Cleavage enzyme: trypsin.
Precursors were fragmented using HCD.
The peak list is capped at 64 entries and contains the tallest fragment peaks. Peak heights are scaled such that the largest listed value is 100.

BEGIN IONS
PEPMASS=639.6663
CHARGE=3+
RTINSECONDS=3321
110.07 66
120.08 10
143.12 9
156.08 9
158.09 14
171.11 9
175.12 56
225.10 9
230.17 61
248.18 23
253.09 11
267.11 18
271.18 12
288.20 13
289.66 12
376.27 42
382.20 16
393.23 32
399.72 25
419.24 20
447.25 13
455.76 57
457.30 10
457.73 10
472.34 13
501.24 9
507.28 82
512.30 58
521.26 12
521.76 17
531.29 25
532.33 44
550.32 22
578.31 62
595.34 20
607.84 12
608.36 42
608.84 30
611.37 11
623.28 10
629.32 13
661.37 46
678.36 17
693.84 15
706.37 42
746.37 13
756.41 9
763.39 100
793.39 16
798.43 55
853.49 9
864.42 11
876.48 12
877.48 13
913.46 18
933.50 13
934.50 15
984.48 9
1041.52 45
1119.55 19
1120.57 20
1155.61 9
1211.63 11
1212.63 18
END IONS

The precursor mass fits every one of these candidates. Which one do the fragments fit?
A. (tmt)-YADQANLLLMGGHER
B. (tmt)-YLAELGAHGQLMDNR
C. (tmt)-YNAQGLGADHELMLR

Candidate C.

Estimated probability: 99%
Fragment matches: 175.12 y1; 288.20 y2; 419.24 y3; 532.33 y4; 661.37 y5; 798.43 y6; 399.72 y6++; 913.46 y7; 984.48 y8; 1041.52 y9; 521.26 y9++; 393.23 b1; 507.28 b2; 578.31 b3; 706.37 b4; 763.39 b5; 876.48 b6; 933.50 b7; 1119.55 b9; 158.09 y1-NH3; 271.18 y2-NH3; 746.37 b5-NH3; 550.32 a3; 143.12 int(GL-CO); 171.11 int(GL); 225.10 int(DH-CO); 253.09 int(DH); 267.11 int(HE); 110.07 immonium H; 230.17 tag ion; 877.48 b6 isotope; 934.50 b7 isotope